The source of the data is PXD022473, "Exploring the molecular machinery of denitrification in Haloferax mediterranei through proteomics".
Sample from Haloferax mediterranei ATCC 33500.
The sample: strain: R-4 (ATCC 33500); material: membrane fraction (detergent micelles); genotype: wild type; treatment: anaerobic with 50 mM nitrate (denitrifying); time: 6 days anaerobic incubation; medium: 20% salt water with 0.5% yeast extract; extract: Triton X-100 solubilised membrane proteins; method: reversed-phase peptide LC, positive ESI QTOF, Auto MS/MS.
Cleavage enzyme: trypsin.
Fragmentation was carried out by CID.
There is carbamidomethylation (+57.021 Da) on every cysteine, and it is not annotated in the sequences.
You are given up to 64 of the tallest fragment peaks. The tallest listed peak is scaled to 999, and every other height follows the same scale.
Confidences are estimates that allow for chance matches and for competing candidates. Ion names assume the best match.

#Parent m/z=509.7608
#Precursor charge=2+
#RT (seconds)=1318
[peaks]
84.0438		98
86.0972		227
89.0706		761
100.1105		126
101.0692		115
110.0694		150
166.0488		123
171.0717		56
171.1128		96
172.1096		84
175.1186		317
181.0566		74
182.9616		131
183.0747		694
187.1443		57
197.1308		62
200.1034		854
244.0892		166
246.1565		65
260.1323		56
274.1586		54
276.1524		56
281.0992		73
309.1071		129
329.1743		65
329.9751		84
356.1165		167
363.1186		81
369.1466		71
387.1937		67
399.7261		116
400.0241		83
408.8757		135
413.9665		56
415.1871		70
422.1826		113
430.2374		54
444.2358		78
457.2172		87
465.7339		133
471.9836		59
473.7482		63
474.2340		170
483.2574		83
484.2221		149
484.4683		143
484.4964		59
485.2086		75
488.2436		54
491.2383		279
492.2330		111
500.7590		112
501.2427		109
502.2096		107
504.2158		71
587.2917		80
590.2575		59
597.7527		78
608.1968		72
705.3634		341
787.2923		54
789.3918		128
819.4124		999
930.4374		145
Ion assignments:
84.04 imm. Q-NH3
86.10 imm. L/I
101.07 imm. Q
172.11 a2
175.12 y1
183.07 b2-NH3
200.10 b2
246.16 y2
415.19 b4
465.73 y8-NH3++
474.23 y8++
491.24 y4
500.76 precursor-H2O++
501.24 precursor-NH3++
587.29 y5-NH3
705.36 y6
819.41 y7
930.44 y8-NH3
Call: AQNTINMAR - high
Bonds covered: 7 of 8; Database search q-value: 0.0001; Protein match: A-type ATP synthase subunit D (atpD, I3R1D4); Residues: 61-69; Observed mass: 1017.507 Da; Residues the ladder does not order: N6-M7